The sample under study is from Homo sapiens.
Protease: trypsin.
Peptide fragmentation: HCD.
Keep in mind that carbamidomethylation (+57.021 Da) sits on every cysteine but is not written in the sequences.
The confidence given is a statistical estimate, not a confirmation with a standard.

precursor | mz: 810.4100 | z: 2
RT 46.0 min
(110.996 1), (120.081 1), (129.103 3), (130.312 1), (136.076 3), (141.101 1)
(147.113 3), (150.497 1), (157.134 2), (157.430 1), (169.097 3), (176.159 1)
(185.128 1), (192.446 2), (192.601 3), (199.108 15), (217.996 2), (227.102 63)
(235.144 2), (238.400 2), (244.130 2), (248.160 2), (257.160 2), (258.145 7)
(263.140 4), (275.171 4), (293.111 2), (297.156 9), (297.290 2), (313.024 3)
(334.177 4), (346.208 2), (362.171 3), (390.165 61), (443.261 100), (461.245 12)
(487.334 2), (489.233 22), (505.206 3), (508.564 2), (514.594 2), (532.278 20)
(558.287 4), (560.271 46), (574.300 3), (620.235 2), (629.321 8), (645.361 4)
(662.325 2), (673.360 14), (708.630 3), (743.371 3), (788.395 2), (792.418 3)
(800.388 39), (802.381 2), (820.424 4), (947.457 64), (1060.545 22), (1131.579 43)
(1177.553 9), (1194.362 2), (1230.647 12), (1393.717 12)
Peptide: PEYVAIFGNADPAQK
Estimated confidence: 99%
Elemental formula: C74H110N18O23
Precursor error: +3.9 ppm
Explained intensity: 91%
Cleavages seen: 13 of 14
Source protein: Tectonic-3 (TCTN3, Q6NUS6)
Protein positions: 456-470
Residues the ladder does not order: P1-E2
Annotated peaks: 147.113 (y1); 275.171 (y2); 346.208 (y3); 443.261 (y4); 558.287 (y5); 629.321 (y6); 743.371 (y7); 800.388 (y8); 947.457 (y9); 1060.545 (y10); 1131.579 (y11); 1230.647 (y12); 1393.717 (y13); 227.102 (b2); 390.165 (b3); 489.233 (b4); 560.271 (b5); 673.360 (b6); 820.424 (b7); 1177.553 (b11); 129.103 (y1-H2O); 257.160 (y2-H2O); 258.145 (y2-NH3); 199.108 (a2); 362.171 (a3); 532.278 (a5); 645.361 (a6); 141.101 (int PA-CO); 157.134 (int AI-CO); 169.097 (int PA); 185.128 (int AI); 235.144 (int YV-CO); 263.140 (int YV); 293.111 (int EY); 297.156 (int PAQ); 334.177 (int YVA); 120.081 (imm F); 136.076 (imm Y)